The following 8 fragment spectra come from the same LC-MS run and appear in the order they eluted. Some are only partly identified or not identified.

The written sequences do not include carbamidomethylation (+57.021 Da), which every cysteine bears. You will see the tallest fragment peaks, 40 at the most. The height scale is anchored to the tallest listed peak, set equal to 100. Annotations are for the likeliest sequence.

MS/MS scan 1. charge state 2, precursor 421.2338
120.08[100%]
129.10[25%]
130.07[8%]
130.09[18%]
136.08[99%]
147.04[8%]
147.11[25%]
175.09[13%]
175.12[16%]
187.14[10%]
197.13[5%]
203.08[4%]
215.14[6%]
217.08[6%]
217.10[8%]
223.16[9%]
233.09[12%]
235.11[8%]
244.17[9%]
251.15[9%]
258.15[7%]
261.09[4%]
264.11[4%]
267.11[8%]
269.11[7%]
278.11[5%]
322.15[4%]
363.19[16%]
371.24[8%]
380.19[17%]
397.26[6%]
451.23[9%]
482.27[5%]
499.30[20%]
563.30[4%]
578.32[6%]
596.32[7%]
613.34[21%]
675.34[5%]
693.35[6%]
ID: unassigned

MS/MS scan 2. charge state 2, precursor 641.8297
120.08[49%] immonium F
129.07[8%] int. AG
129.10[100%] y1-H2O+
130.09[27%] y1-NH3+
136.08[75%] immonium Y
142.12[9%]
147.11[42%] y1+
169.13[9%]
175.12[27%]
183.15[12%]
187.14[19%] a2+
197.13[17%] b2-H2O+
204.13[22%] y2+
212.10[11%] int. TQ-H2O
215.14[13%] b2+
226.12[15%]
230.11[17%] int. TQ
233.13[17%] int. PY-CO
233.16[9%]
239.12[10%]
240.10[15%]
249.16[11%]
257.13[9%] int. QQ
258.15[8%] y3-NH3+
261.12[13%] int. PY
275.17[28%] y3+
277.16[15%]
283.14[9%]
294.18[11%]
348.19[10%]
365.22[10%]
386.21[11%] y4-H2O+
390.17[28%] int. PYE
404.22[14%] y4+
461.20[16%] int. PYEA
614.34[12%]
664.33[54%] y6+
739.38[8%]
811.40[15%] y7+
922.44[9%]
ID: ITQQFPYEAGK selected as M+1
Confidence: confident, 99%
Could also be: none found
Molecular formula: C59H88N14O18; Backbone bonds with an ion: 7 of 10; From protein: GGDEF domain protein (TDE_1456, Q73MQ2); Position in protein: 261-271

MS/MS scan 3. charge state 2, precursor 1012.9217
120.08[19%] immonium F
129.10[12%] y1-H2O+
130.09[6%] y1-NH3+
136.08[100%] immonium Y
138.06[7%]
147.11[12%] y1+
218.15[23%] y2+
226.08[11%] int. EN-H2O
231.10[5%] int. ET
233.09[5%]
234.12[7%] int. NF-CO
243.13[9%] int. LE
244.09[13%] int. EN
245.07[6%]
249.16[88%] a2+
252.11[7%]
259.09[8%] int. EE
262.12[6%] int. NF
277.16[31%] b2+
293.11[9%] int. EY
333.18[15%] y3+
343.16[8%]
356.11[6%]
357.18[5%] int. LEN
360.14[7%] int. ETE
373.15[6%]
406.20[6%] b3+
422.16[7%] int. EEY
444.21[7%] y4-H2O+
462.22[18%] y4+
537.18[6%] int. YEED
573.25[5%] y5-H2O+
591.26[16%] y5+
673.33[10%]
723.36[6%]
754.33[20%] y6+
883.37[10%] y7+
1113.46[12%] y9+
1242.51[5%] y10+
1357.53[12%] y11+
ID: YLENFDETEEYEEDAK selected as M+1
Confidence: confident, 99%
Could also be: none found
Molecular formula: C88H122N18O37; Backbone bonds with an ion: 12 of 15; From protein: HTH OST-type domain-containing protein (TDE_2536, Q73JX7); Position in protein: 136-151

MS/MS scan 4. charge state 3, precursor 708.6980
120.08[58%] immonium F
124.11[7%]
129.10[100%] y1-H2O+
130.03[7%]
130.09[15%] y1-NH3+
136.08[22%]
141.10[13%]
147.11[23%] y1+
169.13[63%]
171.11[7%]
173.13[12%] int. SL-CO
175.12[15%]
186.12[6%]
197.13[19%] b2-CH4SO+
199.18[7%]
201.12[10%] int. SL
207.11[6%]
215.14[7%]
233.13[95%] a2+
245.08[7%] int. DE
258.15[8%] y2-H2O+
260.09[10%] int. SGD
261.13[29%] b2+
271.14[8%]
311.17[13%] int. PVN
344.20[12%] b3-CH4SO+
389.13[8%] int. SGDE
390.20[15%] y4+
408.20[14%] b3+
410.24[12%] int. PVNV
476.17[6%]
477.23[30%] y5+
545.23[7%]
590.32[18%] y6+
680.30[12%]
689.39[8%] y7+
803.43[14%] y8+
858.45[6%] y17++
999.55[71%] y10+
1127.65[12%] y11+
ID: M(ox)LFSGDESLKPVNVLSGGEK selected as M+1
Confidence: confident, 99%
Could also be: none found
Molecular formula: C92H151N23O32S; Backbone bonds with an ion: 10 of 19; From protein: Probable ATP-binding protein YbiT (TDE_1592, Q73MB7); Position in protein: 430-449

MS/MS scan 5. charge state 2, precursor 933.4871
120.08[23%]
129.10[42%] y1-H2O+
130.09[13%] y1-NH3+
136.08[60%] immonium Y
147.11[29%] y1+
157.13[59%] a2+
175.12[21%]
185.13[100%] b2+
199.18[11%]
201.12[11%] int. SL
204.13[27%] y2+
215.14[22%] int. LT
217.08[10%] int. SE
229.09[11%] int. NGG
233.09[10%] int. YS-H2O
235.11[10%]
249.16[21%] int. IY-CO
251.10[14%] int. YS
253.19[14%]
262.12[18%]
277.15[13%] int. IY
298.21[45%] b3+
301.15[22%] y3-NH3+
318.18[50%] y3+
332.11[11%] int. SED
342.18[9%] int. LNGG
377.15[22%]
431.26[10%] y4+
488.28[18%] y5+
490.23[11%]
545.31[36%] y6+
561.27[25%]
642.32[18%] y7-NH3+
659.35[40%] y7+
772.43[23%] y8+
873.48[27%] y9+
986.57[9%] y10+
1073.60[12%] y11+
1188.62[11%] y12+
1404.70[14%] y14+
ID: ALIYSEDSLTLNGGINGK selected as M+1
Confidence: confident, 99%
Could also be: none found
Molecular formula: C81H133N21O29; Backbone bonds with an ion: 15 of 17; From protein: Flagellar Assembly Protein A N-terminal region domain-containing protein (TDE_1398, Q73MV8); Position in protein: 504-521

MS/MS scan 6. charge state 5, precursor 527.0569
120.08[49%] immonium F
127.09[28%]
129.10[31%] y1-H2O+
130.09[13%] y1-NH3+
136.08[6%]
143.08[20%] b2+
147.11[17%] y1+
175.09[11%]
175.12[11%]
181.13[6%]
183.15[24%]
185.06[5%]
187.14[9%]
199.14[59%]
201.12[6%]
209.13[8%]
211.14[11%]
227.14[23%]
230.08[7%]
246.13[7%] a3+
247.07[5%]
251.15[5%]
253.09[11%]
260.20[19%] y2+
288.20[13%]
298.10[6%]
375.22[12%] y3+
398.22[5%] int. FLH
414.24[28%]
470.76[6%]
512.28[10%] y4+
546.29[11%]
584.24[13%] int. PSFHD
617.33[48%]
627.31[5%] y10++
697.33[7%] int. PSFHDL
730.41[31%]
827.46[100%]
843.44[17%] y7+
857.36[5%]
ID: AAMDNADKDAIFLHCLPSFHDLK selected as M+2
Confidence: leaning, 70%
Could also be: AAMDN(deam)ADKDAIFLHCLPSFHDLK selected as M+1 (doubtful, 20%)
The extra dalton could be deamidation or an isotope peak.
From protein: Ornithine carbamoyltransferase, catabolic (arcB, Q73P70); Position in protein: 266-288

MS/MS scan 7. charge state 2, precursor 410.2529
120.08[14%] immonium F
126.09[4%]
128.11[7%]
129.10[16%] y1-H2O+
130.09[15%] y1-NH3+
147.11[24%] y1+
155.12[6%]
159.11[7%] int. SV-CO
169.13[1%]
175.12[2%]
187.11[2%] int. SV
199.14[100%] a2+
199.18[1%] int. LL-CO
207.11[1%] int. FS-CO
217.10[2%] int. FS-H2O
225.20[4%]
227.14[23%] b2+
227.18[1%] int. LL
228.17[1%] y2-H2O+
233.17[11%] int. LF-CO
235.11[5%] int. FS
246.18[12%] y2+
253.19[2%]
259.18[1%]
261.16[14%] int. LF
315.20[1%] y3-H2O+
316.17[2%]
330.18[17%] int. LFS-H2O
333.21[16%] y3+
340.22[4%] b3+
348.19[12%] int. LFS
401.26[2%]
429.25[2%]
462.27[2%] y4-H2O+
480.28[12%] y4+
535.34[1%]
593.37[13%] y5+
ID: (+26)-SLLFSVK
Confidence: fairly confident, 85%
Could also be: none found
Backbone bonds with an ion: 5 of 6; From protein: Membrane lipoprotein TmpC, putative (TDE_1950, Q73LB5); Position in protein: 307-313

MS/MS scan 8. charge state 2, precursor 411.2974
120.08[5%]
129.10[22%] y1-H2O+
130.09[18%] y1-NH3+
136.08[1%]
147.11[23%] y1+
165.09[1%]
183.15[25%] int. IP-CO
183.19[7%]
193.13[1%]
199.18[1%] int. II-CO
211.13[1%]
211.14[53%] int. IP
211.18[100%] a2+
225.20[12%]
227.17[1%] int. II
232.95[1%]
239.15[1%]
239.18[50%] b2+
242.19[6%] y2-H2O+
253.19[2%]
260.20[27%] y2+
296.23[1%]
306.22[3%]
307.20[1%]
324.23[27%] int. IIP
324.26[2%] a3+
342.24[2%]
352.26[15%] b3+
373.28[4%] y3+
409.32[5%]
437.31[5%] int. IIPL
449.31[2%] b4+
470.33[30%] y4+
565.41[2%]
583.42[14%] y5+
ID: (+26)-VIIPLLK
Confidence: fairly confident, 85%
Could also be: none found
Backbone bonds with an ion: 5 of 6; From protein: Adenylosuccinate lyase, putative (TDE_1499, Q73MK9); Position in protein: 142-148

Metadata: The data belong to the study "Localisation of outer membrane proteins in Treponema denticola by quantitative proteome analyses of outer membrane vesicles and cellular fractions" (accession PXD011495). The sample is from Treponema denticola ATCC 35405. Conditions of this sample: strain: ATCC 35405. Cleavage enzyme: trypsin. Peptides were fragmented with HCD and the spectra were recorded on Q Exactive.